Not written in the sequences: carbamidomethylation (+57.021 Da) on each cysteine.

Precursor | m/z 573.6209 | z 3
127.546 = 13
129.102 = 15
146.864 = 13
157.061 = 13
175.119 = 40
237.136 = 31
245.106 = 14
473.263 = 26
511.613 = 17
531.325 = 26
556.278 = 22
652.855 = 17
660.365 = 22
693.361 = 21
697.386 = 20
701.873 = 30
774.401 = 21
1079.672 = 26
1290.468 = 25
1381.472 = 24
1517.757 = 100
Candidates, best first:
* SNDVREPFNEDKLR - 0.90
PTMs: none
Elemental formula: C72H115N23O26
Theoretical neutral mass: 1717.8384 Da
Precursor mass error: +1.5 ppm
Intensity explained: 48%
Peak assignments:
y1: 175.119
y4: 531.325
y5: 660.365
y6: 774.401
y11++: 701.873
y12: 1517.757
y11-NH3++: 693.361

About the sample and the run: Sample organism: Salmonella enterica subsp. enterica serovar Typhimurium str. 14028S. Recorded for this sample: strain: 14028s (NCTC 12023); genotype: wild type; material: whole cell lysate; treatment: growth temperature 20 °C; medium: LB medium. The sample was digested using trypsin. Acquisition was done on Q Exactive.